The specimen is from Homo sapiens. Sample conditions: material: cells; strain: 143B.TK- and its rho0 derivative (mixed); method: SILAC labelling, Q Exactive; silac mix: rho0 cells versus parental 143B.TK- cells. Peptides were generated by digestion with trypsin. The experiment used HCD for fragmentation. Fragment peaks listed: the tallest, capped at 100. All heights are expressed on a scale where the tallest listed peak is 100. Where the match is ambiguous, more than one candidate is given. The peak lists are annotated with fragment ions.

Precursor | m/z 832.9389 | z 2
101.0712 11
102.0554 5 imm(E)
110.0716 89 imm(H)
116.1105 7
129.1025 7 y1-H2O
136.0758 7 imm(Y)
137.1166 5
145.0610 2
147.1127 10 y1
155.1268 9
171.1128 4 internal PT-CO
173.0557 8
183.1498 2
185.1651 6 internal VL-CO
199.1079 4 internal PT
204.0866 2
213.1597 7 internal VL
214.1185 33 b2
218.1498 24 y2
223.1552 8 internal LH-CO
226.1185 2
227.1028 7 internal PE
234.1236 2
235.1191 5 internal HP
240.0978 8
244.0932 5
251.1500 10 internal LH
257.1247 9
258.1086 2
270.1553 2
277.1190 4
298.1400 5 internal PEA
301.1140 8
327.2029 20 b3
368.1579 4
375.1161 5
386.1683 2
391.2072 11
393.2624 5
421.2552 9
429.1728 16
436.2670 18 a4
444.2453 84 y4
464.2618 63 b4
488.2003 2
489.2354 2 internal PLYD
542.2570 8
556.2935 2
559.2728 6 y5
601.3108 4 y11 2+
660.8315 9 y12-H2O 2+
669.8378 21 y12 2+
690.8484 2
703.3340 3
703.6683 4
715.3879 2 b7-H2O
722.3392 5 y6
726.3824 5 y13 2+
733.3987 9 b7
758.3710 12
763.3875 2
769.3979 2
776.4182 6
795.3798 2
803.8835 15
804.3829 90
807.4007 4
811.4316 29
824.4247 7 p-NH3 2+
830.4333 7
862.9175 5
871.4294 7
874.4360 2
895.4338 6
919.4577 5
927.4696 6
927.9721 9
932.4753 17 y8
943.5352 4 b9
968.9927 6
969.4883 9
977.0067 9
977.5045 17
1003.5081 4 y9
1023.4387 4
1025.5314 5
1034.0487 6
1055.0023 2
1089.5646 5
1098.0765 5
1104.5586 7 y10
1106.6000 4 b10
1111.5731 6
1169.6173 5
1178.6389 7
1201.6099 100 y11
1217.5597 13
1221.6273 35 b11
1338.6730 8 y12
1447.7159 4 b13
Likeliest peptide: (carb)-AVLHPTAPLYDPEAK - 99%
Elemental formula: C76H117N19O23
Calculated monoisotopic mass: 1663.8570 Da
Mass error: +3.8 ppm
Source protein: Mitochondrial Rho GTPase 2 (RHOT2, Q8IXI1)
Observed mass: 1663.863 Da
Residues whose order the peaks leave open: A1-V2, P8-L9, P12-E13